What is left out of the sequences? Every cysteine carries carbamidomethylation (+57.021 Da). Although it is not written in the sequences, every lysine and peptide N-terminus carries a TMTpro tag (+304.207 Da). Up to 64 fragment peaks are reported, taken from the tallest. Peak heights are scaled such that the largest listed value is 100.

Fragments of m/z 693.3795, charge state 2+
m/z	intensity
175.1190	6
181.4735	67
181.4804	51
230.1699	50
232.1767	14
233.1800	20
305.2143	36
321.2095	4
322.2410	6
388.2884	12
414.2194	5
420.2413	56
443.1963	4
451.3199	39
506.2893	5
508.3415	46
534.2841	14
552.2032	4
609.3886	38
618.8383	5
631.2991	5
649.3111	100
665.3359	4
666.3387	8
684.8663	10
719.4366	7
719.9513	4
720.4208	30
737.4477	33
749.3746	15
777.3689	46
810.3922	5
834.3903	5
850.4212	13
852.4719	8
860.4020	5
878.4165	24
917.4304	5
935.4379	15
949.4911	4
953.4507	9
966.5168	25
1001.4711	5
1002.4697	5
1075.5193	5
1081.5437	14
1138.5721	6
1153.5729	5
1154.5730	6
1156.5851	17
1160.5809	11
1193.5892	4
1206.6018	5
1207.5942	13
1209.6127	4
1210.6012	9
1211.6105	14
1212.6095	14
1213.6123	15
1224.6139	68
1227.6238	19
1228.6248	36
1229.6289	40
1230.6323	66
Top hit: DNDQTGK (99%)
Modified residues: only the fixed ones; Molecular formula: C45[13C]14H98N12[15N]4O21; Calculated mass: 1384.7444 Da; Share of listed intensity explained: 47%; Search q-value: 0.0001; Protein: Serine-rich coiled-coil domain-containing protein 2 (Ccser2, Q3UHI0); Protein's organism: Mus musculus; Observed mass: 1384.744 Da; Residues the ladder does not order: none
Annotation:
175.1190	6	unassigned
181.4735	67	unassigned
181.4804	51	unassigned
230.1699	50	unassigned
232.1767	14	unassigned
233.1800	20	unassigned
305.2143	36	tag ion
321.2095	4	unassigned
322.2410	6	unassigned
388.2884	12	unassigned
414.2194	5	unassigned
420.2413	56	b1
443.1963	4	unassigned
451.3199	39	y1
506.2893	5	a2
508.3415	46	y2
534.2841	14	b2
552.2032	4	unassigned
609.3886	38	y3
618.8383	5	unassigned
631.2991	5	b3-18
649.3111	100	b3
665.3359	4	unassigned
666.3387	8	unassigned
684.8663	10	prec-17^2+
719.4366	7	y4-18
719.9513	4	unassigned
720.4208	30	y4-17
737.4477	33	y4
749.3746	15	a4
777.3689	46	b4
810.3922	5	unassigned
834.3903	5	unassigned
850.4212	13	a5
852.4719	8	y5
860.4020	5	b5-18
878.4165	24	b5
917.4304	5	b6-18
935.4379	15	b6
949.4911	4	y6-17
953.4507	9	unassigned
966.5168	25	y6
1001.4711	5	unassigned
1002.4697	5	unassigned
1075.5193	5	unassigned
1081.5437	14	unassigned
1138.5721	6	unassigned
1153.5729	5	unassigned
1154.5730	6	unassigned
1156.5851	17	unassigned
1160.5809	11	unassigned
1193.5892	4	unassigned
1206.6018	5	unassigned
1207.5942	13	unassigned
1209.6127	4	unassigned
1210.6012	9	unassigned
1211.6105	14	unassigned
1212.6095	14	unassigned
1213.6123	15	unassigned
1224.6139	68	unassigned
1227.6238	19	unassigned
1228.6248	36	unassigned
1229.6289	40	unassigned
1230.6323	66	unassigned

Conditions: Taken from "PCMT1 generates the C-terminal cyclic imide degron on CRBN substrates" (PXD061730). Species in the dataset: Homo sapiens and Mus musculus. Experimental condition: run type: fraction series; material: hippocampus; tmt channels: wild type and Crbn knockout mice (4 each); fraction: 7. The sample was digested using trypsin. How were the spectra acquired? On Orbitrap Eclipse, using HCD.